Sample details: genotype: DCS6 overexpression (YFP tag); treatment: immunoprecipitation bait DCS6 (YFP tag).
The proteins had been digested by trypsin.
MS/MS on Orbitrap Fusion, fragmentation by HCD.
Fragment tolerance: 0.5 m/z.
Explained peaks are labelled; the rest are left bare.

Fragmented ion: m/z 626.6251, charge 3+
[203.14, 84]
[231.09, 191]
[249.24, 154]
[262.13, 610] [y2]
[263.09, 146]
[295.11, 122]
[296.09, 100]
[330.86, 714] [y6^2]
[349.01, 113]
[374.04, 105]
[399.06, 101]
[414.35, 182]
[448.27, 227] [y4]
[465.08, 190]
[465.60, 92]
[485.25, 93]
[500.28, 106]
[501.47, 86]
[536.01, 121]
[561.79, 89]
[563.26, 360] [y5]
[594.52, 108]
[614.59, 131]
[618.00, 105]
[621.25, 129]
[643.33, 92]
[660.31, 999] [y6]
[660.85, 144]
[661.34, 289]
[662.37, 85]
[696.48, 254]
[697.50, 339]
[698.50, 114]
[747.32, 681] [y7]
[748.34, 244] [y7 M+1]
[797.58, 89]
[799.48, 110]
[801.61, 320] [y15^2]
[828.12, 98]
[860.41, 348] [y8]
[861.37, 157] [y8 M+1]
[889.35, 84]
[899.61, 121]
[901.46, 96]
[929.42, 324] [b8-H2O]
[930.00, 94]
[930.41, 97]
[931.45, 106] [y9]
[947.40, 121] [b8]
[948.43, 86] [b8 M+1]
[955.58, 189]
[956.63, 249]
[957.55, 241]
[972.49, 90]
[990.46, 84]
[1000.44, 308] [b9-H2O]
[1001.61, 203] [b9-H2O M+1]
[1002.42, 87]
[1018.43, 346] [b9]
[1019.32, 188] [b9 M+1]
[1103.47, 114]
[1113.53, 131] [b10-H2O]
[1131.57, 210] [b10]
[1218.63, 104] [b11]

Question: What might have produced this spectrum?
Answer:
* EFDDRINGALSPDADSR	99%